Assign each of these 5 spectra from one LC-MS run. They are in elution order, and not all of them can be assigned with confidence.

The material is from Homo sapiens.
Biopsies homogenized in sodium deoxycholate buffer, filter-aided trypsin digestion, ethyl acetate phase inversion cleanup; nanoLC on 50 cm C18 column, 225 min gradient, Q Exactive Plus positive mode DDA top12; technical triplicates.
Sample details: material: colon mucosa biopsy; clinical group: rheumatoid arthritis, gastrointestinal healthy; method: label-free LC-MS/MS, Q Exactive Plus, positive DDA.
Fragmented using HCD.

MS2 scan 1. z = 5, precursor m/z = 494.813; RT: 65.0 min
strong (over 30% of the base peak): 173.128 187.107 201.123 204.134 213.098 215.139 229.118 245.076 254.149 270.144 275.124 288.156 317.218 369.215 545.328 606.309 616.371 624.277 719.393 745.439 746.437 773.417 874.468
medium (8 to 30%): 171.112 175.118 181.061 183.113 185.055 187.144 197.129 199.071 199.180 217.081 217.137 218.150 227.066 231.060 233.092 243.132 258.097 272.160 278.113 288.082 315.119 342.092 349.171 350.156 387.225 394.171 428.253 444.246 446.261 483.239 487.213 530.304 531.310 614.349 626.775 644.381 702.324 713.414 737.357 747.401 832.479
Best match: SVTVVEDDEDEDGDDLLHHHHG
Match confidence: 90%
Observed mass: 2469.029 Da
Interpreted peaks: 213.098 is y2 +HG | 350.156 is y3 +H | 487.213 is y4 +H | 624.277 is y5 +H | 737.357 is y6 +L | 483.239 is y8^2+ +DL | 626.775 is y11^2+ +DGD | 187.107 is b2 +SV | 288.156 is b3 +T | 387.225 is b4 +V | 270.144 is b3-H2O | 369.215 is b4-H2O | 288.082 is internal-DGD

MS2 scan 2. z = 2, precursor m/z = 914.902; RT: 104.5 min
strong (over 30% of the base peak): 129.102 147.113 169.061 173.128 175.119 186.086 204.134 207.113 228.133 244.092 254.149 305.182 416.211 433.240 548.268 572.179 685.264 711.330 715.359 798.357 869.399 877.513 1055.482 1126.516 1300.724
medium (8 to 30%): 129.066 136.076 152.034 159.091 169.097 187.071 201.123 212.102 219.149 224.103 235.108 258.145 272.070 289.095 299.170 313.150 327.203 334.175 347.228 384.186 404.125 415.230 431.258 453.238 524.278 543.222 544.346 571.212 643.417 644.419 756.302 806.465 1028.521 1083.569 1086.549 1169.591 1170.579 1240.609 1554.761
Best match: QC(cam)GENLAWASYDQTGK selected as M+1
Match confidence: 90%
Observed mass: 1827.789 Da (M+1 peak)
Interpreted peaks: 147.113 is y1 +K | 204.134 is y2 +G | 305.182 is y3 +T | 433.240 is y4 +Q | 548.268 is y5 +D | 711.330 is y6 +Y | 798.357 is y7 +S | 869.399 is y8 +A | 1055.482 is y9 +W | 1126.516 is y10 +A | 289.095 is b2 +QC(cam) | 129.102 is y1-H2O | 415.230 is y4-H2O | 416.211 is y4-NH3 | 272.070 is b2-NH3 | 572.179 is b5-NH3 | 685.264 is b6-NH3 | 756.302 is b7-NH3 | 169.061 is internal-GE-H2O | 187.071 is internal-GE | 228.133 is internal-NL | 244.092 is internal-EN | 299.170 is internal-NLA | 136.076 is immonium Y | 159.091 is immonium W

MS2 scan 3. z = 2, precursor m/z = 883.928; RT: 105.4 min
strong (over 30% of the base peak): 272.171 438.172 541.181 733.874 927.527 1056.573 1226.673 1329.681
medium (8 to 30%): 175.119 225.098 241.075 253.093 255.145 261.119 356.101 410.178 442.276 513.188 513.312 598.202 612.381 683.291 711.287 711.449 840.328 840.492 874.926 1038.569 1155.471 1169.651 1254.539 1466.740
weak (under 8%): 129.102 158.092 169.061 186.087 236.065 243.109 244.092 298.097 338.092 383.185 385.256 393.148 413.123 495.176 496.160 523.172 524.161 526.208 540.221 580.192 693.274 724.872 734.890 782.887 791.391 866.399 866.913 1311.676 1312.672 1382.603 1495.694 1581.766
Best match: QDHC(cam)GIESEVVAGIPR
Match confidence: 95%
Observed mass: 1765.841 Da
Interpreted peaks: 175.119 is y1 +R | 272.171 is y2 +P | 385.256 is y3 +I | 442.276 is y4 +G | 513.312 is y5 +A | 612.381 is y6 +V | 711.449 is y7 +V | 840.492 is y8 +E | 927.527 is y9 +S | 1056.573 is y10 +E | 1169.651 is y11 +I | 1226.673 is y12 +G | 244.092 is b2 +QD | 541.181 is b4 +HC(cam) | 598.202 is b5 +G | 711.287 is b6 +I | 840.328 is b7 +E | 1155.471 is b10 +SEV | 1254.539 is b11 +V | 1382.603 is b13 +AG | 1495.694 is b14 +I | 158.092 is y1-NH3 | 255.145 is y2-NH3 | 523.172 is b4-H2O | 580.192 is b5-H2O | 693.274 is b6-H2O | 683.291 is b13-NH3^2+ | 513.188 is a4 | 874.926 is prec-H2O^2+ | 225.098 is internal-DH-CO | 253.093 is internal-DH | 298.097 is internal-HC(cam) | 413.123 is internal-DHC(cam)

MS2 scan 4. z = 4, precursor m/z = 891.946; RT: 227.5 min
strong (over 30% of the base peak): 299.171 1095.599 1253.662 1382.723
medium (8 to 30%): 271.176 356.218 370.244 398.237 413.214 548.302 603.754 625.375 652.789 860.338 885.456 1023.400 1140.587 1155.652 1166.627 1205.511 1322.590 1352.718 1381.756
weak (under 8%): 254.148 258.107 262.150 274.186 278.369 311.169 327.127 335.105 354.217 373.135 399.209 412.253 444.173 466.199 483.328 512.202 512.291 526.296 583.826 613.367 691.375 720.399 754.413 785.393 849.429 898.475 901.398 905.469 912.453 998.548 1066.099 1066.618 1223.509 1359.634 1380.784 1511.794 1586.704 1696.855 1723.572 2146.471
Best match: AAGVLC(cam)ELAQDK(ac)EAADAIDAEGASAPLMELLHSR
Match confidence: 45%
Competing matches: (ac)-AAGVLC(cam)ELAQDKEAADAIDAEGASAPLMELLHSR 40%
Same sequence; the site is what is uncertain.
Observed mass: 3563.755 Da
Interpreted peaks (best match): 262.150 is y2 +SR | 399.209 is y3 +H | 512.291 is y4 +L | 625.375 is y5 +L | 754.413 is y6 +E | 998.548 is y8 +LM | 1095.599 is y9 +P | 548.302 is y9^2+ | 1166.627 is y10 +A | 583.826 is y10^2+ | 1253.662 is y11 +S | 691.375 is y13^2+ +GA | 1696.855 is y16 +DAE | 905.469 is y17^2+ +I | 299.171 is b4 | 412.253 is b5 +L | 885.456 is b9 | 785.393 is b15^2+ | 271.176 is a4 | 258.107 is internal-AAD | 356.218 is internal-ELL | 373.135 is internal-DAEG

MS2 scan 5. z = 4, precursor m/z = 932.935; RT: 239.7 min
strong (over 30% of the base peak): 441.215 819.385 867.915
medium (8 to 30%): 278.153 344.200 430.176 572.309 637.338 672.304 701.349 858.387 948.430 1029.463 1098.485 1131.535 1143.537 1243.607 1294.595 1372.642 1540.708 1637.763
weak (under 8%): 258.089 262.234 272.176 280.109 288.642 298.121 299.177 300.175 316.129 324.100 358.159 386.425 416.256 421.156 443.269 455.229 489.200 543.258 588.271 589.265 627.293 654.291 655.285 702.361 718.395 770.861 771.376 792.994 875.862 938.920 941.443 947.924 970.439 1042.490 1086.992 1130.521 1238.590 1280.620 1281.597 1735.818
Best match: (ac)-LMVEEPSMNLEWLYGC(cam)PPPYHTFEEPVYMK
Match confidence: 90%
Observed mass: 3727.711 Da
Interpreted peaks: 278.153 is y2 +MK | 441.215 is y3 +Y | 637.338 is y5 +PV | 1042.490 is y8 +FEE | 1143.537 is y9 +T | 1540.708 is y12 +PYH | 770.861 is y12^2+ | 1637.763 is y13 +P | 819.385 is y13^2+ | 867.915 is y14^2+ +P | 947.924 is y15^2+ +C(cam) | 938.920 is y15-H2O^2+ | 258.089 is internal-C(cam)P | 316.129 is internal-EW | 358.159 is internal-VEE | 430.176 is internal-PSMN | 455.229 is internal-PPPY | 489.200 is internal-MVEE | 543.258 is internal-NLEW | 672.304 is internal-PSMNLE